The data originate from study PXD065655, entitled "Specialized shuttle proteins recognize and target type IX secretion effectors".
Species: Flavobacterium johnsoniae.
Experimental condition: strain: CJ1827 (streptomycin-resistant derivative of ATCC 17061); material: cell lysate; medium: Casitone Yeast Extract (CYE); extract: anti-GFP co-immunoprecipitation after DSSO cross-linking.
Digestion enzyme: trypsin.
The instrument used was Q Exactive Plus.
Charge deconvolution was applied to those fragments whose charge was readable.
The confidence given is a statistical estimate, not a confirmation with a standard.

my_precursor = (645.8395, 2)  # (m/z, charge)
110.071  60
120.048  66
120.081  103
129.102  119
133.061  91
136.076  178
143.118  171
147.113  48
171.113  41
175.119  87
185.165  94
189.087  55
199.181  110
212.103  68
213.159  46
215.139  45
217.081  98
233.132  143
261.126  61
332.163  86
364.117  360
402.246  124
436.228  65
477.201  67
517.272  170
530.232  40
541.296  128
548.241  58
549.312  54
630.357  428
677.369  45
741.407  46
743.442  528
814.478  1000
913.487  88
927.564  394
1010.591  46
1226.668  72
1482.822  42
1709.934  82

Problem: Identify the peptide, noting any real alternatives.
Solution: SEM[Oxidation]IAILDNLR
Certainty: firm

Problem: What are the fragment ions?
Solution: 175.12 = y1; 189.09 = a2; 217.08 = b2; 233.13 = internal M[Oxidation]I-CO; 261.13 = internal M[Oxidation]I; 332.16 = internal M[Oxidation]IA; 364.12 = b3; 402.25 = y3; 477.20 = b4; 517.27 = y4; 530.23 = b5-H2O; 548.24 = b5; 630.36 = y5; 743.44 = y6; 814.48 = y7; 927.56 = y8

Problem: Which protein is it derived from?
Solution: Uncharacterized lipoprotein YddW, UPF0748 family (SAMN05444388_102369, A0A1M5J3A6), residues 53 to 63.

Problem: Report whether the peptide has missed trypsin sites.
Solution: There are none.

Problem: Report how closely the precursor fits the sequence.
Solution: Against the calculated m/z of 645.8397, the error is -0.4 ppm.